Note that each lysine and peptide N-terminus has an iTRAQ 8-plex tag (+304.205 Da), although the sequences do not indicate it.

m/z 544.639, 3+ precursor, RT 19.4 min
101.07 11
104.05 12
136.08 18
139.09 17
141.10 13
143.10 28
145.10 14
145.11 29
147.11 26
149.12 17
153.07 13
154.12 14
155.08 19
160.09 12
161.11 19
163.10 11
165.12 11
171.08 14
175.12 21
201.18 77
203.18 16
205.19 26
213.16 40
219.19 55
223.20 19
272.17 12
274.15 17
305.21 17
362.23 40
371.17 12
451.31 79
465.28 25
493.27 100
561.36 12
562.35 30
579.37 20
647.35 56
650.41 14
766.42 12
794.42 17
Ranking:
* GMPGFSTAQK (firm, 99%)
Modified residues: only the fixed ones
Theoretical neutral mass: 1630.8962 Da
Intensity explained: 44%
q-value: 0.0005
Order not shown by the fragments: P3-G4, S6-T7
Marked peaks: 101.07 [imm. Q] | 104.05 [imm. M] | 305.21 [tag ion] | 362.23 [b1] | 451.31 [y1] | 465.28 [a2] | 493.27 [b2] | 561.36 [y2-18] | 562.35 [y2-17] | 579.37 [y2] | 647.35 [b4] | 650.41 [y3] | 766.42 [a5] | 794.42 [b5]

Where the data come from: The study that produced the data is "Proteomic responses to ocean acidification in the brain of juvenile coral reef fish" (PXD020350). The analysed material came from Acanthochromis polyacanthus. The sample: material: whole brain; time: juvenile, 5 weeks old; extract: protein, tryptic peptides, SCX fractionated; mixed channels: control and elevated CO2 (short-term, long-term, inter-generational) for sensitive and tolerant parental phenotypes. Protease: trypsin. Instrument | Q Exactive HF.